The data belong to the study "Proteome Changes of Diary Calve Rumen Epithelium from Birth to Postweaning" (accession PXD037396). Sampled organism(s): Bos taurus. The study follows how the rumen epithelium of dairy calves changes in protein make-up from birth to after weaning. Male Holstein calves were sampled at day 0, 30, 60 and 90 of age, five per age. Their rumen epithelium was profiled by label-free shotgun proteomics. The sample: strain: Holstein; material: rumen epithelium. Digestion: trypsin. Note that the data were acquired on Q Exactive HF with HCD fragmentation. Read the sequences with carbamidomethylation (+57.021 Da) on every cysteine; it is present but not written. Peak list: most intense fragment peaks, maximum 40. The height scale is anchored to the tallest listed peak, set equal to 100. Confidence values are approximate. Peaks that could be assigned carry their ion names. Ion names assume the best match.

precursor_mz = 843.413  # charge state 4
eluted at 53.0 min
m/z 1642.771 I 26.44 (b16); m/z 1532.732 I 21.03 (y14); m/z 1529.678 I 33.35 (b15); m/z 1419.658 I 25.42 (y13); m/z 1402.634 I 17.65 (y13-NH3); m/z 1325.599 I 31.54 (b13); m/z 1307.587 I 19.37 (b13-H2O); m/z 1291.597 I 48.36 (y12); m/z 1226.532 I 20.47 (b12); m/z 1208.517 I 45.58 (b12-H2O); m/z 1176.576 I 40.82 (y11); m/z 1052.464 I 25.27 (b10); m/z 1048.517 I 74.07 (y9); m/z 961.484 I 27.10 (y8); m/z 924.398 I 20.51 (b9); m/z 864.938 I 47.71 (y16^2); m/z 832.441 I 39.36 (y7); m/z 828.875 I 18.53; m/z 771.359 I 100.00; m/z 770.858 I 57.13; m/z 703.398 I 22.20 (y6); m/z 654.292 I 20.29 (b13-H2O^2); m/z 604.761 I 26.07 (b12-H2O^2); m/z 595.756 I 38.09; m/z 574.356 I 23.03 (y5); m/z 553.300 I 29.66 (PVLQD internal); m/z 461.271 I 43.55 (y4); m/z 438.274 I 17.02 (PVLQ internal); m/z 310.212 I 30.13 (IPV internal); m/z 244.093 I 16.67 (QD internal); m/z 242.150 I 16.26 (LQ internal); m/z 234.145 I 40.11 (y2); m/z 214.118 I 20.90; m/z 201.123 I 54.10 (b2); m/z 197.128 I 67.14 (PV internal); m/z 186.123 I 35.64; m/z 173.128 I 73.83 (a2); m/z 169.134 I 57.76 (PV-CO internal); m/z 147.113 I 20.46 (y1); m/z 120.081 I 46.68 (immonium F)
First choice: TVIGDHGDEQSSVFGIPVLQDGASEEEINLSK (near certain, 99%)
PTMs: none
Theoretical neutral mass: 3369.6212 Da
Bonds covered: 19 of 31
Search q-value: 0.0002
Source protein: Carboxylic ester hydrolase (BREH1, F6RL89)
Protein's organism: Bos taurus
Order not fixed by the main ion series: T1-V2, I3-E9, F14-G15, P17-V18, G22-A23, N29-L30